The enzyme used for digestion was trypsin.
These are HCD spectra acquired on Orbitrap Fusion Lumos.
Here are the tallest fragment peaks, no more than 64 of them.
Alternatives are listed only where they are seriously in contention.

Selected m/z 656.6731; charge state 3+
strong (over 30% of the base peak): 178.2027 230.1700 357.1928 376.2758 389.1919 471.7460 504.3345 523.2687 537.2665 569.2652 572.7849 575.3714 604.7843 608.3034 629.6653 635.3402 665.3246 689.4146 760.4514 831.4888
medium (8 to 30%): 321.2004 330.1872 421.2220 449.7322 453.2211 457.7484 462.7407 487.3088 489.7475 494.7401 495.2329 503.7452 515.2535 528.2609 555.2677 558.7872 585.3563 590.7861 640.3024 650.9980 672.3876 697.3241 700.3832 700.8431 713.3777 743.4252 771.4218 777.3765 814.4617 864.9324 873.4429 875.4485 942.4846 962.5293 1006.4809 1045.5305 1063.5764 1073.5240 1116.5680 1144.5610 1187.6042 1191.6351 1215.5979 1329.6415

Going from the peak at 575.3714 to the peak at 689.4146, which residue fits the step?
The separation is 114.0432, consistent with asparagine (N) at residue mass 114.0429.

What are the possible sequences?
[TMT6plex]-REM[Oxidation]DQTMAANAQK[TMT6plex], probability 99%

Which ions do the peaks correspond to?
230.1700 (tag ion), 376.2758 (y1), 389.1919 (b4^2), 453.2211 (b5^2), 487.3088 (y2-NH3), 494.7401 (b6-H2O^2), 495.2329 (b6-NH3^2), 503.7452 (b6^2), 504.3345 (y2), 569.2652 (b7^2), 575.3714 (y3), 604.7843 (b8^2), 635.3402 (p-CH4SO^3), 640.3024 (b9^2), 650.9980 (p-NH3^3), 672.3876 (y4-NH3), 689.4146 (y4), 697.3241 (b10^2), 713.3777 (b4-CH4SO), 743.4252 (y5-NH3), 760.4514 (y5), 777.3765 (b4), 814.4617 (y6-NH3), 831.4888 (y6), 942.4846 (b6-CH4SO), 962.5293 (y7), 1006.4809 (b6), 1063.5764 (y8), 1073.5240 (b7-CH4SO), 1144.5610 (b8-CH4SO), 1191.6351 (y9), 1215.5979 (b9-CH4SO), 1329.6415 (b10-CH4SO)

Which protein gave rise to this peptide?
UMP-CMP kinase (Cmpk1, Q9DBP5), residues 74 to 86.

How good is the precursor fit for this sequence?
Using the theoretical m/z of 656.6730, one obtains an error of +0.2 ppm.

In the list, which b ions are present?
b4, b5, b6, b7, b8, b9 and b10.

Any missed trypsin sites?
Count: 1. Location: after R1.